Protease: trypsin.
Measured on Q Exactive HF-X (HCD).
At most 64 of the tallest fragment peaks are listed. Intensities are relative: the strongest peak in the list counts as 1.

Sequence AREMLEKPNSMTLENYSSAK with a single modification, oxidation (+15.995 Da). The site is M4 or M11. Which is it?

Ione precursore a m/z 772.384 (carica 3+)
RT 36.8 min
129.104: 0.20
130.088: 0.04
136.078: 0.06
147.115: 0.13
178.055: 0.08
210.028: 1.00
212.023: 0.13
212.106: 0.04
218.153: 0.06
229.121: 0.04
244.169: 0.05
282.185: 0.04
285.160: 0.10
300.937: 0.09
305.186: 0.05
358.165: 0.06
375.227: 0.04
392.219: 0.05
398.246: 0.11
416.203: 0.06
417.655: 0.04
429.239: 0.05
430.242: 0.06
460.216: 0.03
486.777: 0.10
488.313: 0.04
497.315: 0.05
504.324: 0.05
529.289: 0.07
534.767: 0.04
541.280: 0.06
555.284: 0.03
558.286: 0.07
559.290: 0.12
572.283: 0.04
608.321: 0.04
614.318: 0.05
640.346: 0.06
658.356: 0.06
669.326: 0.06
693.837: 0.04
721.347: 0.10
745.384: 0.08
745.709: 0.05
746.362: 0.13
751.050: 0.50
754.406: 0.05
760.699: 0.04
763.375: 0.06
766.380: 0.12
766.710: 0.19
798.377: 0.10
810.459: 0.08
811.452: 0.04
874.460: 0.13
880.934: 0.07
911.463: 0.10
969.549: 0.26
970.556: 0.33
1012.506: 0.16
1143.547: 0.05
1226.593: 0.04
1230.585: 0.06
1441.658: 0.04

Site assignment: M4 (AREM[Oxidation]LEKPNSMTLENYSSAK). When tested against y13^2 at 721.347, b6 at 746.362 and b7 at 874.460, the placement at M4 holds and the placement at M11 does not.

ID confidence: firm, 99%
What each peak is:
751.050,precursor-CH4SO^3
129.104,y1-H2O
766.710,precursor-NH3^3
1012.506,y9
746.362,b6
147.115,y1
874.460,b7
766.380,precursor-H2O^3
798.377,y7
911.463,y8
721.347,y13^2
810.459,b7-CH4SO
880.934,b15^2
136.078,imm(Y)
1230.585,y11
218.153,y2
669.326,y6
392.219,y4
1143.547,y10
305.186,y3
534.767,b9-NH3^2
693.837,b12-H2O^2
130.088,y1-NH3
572.283,y10^2
555.284,y5